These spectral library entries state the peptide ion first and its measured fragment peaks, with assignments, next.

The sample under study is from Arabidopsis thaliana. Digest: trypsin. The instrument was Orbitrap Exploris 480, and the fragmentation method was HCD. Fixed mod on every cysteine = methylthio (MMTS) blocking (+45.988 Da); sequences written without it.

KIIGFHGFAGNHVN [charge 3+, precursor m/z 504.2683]
120.081	174	imm. F
129.103	999	?
130.066	141	?
132.081	77	?
133.061	213	y1+
147.113	85	?
156.078	59	?
157.061	77	?
186.088	65	?
197.165	256	?
199.181	92	?
201.124	56	?
214.192	62	a2+
225.161	69	b2-NH3+
227.296	193	?
232.130	106	y2+
234.145	143	?
237.136	53	?
242.188	51	b2+
270.125	257	?
280.109	59	?
288.135	115	?
298.120	104	?
326.204	66	?
333.213	104	?
334.717	54	?
342.157	62	internal GFH
348.715	74	b6++
361.163	59	?
368.712	51	b7-NH3++
369.190	69	y3+
412.223	83	?
417.898	96	?
468.781	62	?
476.725	79	y9++
512.262	51	?
519.751	137	?
540.256	60	y5+
559.362	115	b5+
560.278	124	?
562.296	98	?
563.297	106	b11-NH3++
571.809	225	b11++
576.290	91	?
576.339	114	?
584.256	119	?
611.290	105	y6+
617.832	67	?
619.313	172	?
619.565	124	?
626.346	80	?
635.312	170	y12++
640.341	79	b12++
659.334	53	?
683.333	97	?
691.365	264	?
758.360	59	y7+
798.353	51	y8-NH3+
815.382	207	y8+
822.410	52	?
901.432	169	?
1014.516	133	?
1038.494	52	?
1142.622	115	b11+
Probability correct: 99%

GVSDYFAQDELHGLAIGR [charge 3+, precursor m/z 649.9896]
120.081	282	imm. F
129.103	999	a2+
136.076	425	imm. Y
147.113	94	?
157.097	245	b2+
159.092	36	?
173.129	136	?
175.120	87	y1+
187.109	41	internal VS
187.144	33	?
191.119	52	internal FA-CO
200.103	34	internal AQ
201.124	80	?
203.067	51	internal SD
219.114	36	internal FA
227.104	46	?
227.292	338	?
232.141	69	y2+
235.108	44	?
251.104	62	internal DY-CO
279.099	39	internal DY
283.145	82	internal YF-CO
311.139	44	internal YF
341.147	71	b4-H2O+
347.172	38	internal FAQ
359.158	39	b4+
362.218	88	y7++
366.131	116	internal SDY
409.210	42	?
416.262	118	y4+
454.232	56	?
484.785	39	?
494.226	40	?
498.782	41	?
504.213	34	b5-H2O+
518.267	150	?
529.349	52	y5+
541.296	45	?
584.239	37	?
586.369	342	y6+
596.216	34	?
596.316	138	y11-NH3++
604.828	45	y11++
617.340	66	?
623.328	41	?
640.343	165	y12++
647.364	36	?
713.877	194	y13++
723.426	261	y7+
730.423	81	?
795.405	63	y14++
795.910	96	y14++ isotope
796.433	38	?
836.513	82	y8+
896.439	47	y16++
896.938	59	y16++ isotope
965.554	85	y9+
966.572	38	?
1026.437	42	?
1080.575	165	y10+
1191.633	35	?
1208.644	63	y11+
1279.677	100	y12+
1484.602	35	?
Probability correct: 99%